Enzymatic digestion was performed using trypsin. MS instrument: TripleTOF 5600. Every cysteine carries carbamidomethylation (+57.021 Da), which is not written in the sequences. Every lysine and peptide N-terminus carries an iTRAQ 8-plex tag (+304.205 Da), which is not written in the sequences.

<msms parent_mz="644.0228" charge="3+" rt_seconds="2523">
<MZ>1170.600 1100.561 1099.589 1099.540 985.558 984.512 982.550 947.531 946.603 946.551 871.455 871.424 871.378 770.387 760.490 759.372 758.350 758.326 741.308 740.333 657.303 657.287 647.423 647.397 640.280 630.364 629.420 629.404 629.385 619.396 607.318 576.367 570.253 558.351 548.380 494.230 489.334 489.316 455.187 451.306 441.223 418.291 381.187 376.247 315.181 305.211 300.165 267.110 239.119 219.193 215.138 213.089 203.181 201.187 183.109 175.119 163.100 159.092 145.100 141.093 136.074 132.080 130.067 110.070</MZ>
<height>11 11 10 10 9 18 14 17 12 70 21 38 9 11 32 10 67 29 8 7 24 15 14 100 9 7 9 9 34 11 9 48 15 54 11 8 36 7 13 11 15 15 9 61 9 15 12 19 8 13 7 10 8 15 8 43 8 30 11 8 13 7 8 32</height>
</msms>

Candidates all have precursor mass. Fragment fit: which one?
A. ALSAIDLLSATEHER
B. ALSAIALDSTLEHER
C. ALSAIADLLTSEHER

C: ALSAIADLLTSEHER. How many b and y ions does each candidate match? 8 for A, 10 for B and 14 for C.

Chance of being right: 99%
Peak annotations: {"immonium H": 110.07, "y1": 175.12, "internal LT": 215.14, "internal EH": 267.11, "cleaved tag": 305.21, "b1": 376.25, "y3": 441.22, "internal TSEH": 455.19, "b2": 489.33, "a3": 548.38, "b3-H2O": 558.35, "y4": 570.25, "b3": 576.37, "b4-H2O": 629.39, "y5-NH3": 640.28, "b4": 647.40, "y5": 657.30, "y6-H2O": 740.33, "y6-NH3": 741.31, "y6": 758.35, "b5": 760.49, "y7": 871.42, "b7": 946.55, "y8": 984.51, "y9": 1099.54}